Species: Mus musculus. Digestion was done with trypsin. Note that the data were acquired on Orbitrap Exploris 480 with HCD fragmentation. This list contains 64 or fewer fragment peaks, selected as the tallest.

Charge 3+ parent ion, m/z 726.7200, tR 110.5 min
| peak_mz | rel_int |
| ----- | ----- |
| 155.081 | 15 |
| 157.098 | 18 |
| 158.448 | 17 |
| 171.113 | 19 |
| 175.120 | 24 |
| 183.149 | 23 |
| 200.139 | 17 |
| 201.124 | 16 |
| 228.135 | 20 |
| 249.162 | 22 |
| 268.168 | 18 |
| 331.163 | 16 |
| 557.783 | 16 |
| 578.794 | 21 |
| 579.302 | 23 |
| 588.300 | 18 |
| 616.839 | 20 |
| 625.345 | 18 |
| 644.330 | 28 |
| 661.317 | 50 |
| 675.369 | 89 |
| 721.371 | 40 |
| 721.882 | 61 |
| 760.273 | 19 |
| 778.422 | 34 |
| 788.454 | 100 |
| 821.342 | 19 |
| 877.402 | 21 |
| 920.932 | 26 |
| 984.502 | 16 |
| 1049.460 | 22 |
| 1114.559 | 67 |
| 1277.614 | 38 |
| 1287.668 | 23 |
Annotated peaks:
ion	m/z
y_7+	675.369
y_8+	788.454
b_10+	1114.559
b_10++	557.783
b_11+	1277.614
Proposed sequence: IQVGHYTSLDYIIGDVGVTK (confidence 60%)